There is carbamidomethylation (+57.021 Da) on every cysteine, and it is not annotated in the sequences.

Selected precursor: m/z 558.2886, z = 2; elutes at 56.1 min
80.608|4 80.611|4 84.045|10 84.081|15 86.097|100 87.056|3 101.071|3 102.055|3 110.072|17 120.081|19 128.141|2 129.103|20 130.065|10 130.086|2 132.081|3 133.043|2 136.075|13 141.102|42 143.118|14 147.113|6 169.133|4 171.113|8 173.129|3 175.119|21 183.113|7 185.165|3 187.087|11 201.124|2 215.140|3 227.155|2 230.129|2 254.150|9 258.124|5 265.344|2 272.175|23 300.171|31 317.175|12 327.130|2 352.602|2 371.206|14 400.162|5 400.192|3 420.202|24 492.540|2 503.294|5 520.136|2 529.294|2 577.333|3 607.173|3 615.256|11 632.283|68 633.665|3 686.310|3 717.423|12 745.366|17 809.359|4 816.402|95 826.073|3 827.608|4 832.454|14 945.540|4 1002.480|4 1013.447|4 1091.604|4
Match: LWALPDNMR - confident, 99%
Modified residues: none; Chemical formula: C50H78N14O13S; Calculated monoisotopic mass: 1114.5593 Da; Explained intensity: 56%; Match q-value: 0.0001; Order not fixed by the main ion series: P5-D6, N7-M8
Assigned peaks: 86.097 [imm. L/I]; 87.056 [imm. N]; 175.119 [y1]; 230.129 [internal WA-28]; 258.124 [internal WA]; 272.175 [a2]; 300.171 [b2]; 327.130 [internal PDN]; 371.206 [b3]; 400.192 [y7-17^2+]; 420.202 [y3]; 615.256 [y5-17]; 632.283 [y5]; 745.366 [y6]; 816.402 [y7]; 1002.480 [y8]

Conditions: The sample analysed here came from Schistosoma mansoni. The study maps the proteins of the esophagus and gut of adult Schistosoma mansoni to find vaccine candidates targeted by protective immunity. Dissected esophageal fragments and male heads were compared by shotgun proteomics with the posterior third of the male body, used as a reference proteome for relative quantification. The digesting enzyme was trypsin.